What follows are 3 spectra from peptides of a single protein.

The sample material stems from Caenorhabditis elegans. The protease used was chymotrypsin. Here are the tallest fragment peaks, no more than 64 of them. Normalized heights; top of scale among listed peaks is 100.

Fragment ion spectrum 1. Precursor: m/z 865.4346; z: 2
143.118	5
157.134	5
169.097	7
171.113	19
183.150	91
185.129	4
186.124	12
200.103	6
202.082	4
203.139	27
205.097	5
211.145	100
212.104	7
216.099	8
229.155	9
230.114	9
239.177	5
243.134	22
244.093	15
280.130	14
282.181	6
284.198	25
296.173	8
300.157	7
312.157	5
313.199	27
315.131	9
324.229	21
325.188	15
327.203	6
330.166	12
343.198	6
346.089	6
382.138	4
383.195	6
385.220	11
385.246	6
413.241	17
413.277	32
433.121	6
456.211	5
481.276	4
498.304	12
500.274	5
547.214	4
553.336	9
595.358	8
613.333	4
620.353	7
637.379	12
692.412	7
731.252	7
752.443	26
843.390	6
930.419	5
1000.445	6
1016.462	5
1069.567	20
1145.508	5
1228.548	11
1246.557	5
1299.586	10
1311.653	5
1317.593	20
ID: GKQAIDDDSSQTAPILA (near certain)
Peak identities:
203.14 y2
413.28 y4
186.12 b2
385.22 b4
498.30 b5
613.33 b6
843.39 b8
930.42 b9
1145.51 b11
1246.56 b12
1317.59 b13
185.13 y2-H2O
169.10 b2-NH3
296.17 b3-H2O
481.28 b5-NH3
1228.55 b12-H2O
1299.59 b13-H2O
282.18 internal-API
300.16 internal-AID
324.23 internal-PIL
346.09 internal-DDD
433.12 internal-DDDS

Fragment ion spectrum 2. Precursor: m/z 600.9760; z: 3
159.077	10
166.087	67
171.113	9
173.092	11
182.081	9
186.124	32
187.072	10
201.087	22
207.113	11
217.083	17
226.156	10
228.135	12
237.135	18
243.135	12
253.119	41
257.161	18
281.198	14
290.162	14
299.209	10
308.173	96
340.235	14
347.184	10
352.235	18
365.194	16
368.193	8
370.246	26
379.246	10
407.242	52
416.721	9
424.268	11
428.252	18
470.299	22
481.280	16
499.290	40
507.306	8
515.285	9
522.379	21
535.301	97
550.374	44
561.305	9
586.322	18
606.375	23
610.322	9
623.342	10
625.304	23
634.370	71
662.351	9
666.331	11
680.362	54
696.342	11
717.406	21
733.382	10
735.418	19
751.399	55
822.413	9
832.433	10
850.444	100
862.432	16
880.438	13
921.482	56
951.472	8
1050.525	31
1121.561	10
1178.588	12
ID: AVHVQVTDAEAGKLESF (near certain)
Peak identities:
166.09 y1
253.12 y2
623.34 y5
680.36 y6
751.40 y7
880.44 y8
951.47 y9
171.11 b2
308.17 b3
407.24 b4
535.30 b5
634.37 b6
735.42 b7
850.44 b8
921.48 b9
1050.53 b10
1121.56 b11
1178.59 b12
662.35 y6-H2O
862.43 y8-H2O
625.30 y12-NH3++
290.16 b3-H2O
717.41 b7-H2O
832.43 b8-H2O
416.72 b8-H2O++
379.25 a4
507.31 a5
606.38 a6
159.08 internal-DA-CO
173.09 internal-AE-CO
186.12 internal-GK
187.07 internal-DA
201.09 internal-AE
217.08 internal-TD
228.14 internal-VQ
237.14 internal-VH
243.14 internal-LE
257.16 internal-AGK
299.21 internal-GKL
365.19 internal-HVQ
370.25 internal-AGKL
428.25 internal-VQVT

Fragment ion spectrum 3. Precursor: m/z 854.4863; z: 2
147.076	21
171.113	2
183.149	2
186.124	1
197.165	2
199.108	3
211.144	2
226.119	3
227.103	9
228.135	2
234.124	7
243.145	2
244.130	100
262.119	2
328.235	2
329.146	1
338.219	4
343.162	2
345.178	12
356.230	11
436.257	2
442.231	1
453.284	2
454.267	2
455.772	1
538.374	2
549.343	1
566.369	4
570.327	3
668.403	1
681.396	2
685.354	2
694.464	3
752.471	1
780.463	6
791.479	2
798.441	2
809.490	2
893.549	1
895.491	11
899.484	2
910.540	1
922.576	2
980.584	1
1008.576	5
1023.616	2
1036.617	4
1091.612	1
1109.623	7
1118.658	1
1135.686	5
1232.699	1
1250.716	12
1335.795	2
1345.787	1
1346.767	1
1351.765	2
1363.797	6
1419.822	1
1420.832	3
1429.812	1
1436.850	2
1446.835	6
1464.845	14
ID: KNIPIKDLNVDITPQ (near certain)
Peak identities:
147.08 y1
244.13 y2
345.18 y3
899.48 y8
243.15 b2
356.23 b3
453.28 b4
566.37 b5
694.46 b6
809.49 b7
922.58 b8
1036.62 b9
1135.69 b10
1250.72 b11
1363.80 b12
1464.85 b13
227.10 y2-NH3
226.12 b2-NH3
338.22 b3-H2O
436.26 b4-NH3
549.34 b5-NH3
791.48 b7-H2O
1118.66 b10-NH3
1232.70 b11-H2O
1345.79 b12-H2O
1346.77 b12-NH3
1446.84 b13-H2O
328.24 a3
538.37 a5
1335.80 a12
1436.85 a13
171.11 internal-TP-CO
183.15 internal-IP-CO
199.11 internal-TP
211.14 internal-IP
228.14 internal-NI
329.15 internal-NVD
343.16 internal-DLN
442.23 internal-DLNV
454.27 internal-PIKD
681.40 internal-PIKDLN

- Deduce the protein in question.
  Electron transfer flavoprotein subunit beta (etfb-1, Q9TXI4).

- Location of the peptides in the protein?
  AVHVQVTDAEAGKLESF (83-99), GKQAIDDDSSQTAPILA (120-136), KNIPIKDLNVDITPQ (205-219).

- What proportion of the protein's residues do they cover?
  The coverage comes to 49 of 255 residues, or 19%.